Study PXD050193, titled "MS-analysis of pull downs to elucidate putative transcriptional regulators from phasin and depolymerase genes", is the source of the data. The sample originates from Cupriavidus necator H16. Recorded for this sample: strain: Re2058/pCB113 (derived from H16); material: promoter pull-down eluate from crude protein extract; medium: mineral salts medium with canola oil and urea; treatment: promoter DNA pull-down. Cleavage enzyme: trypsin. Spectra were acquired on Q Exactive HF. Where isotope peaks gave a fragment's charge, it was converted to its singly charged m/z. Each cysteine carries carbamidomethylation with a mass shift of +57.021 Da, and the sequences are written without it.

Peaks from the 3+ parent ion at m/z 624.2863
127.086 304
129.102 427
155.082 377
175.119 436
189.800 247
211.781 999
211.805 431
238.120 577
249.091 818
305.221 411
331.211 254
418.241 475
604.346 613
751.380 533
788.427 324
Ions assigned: 249.091 -> b2 | 604.346 -> y6 | 751.380 -> y7 | 418.241 -> y4 | 175.119 -> y1 | 155.082 -> internal PG | 788.427 -> y8-CH4SO | 127.086 -> internal PG-CO | 331.211 -> y3
Suggested sequence: M[Oxidation]TMQGGAPGTATM[Oxidation]SVSGVR, probability 0.80; alternatively MTM[Oxidation]QGGAPGTATM[Oxidation]SVSGVR, probability 0.05
The doubt is over which residue is modified.
Taxon: Cupriavidus necator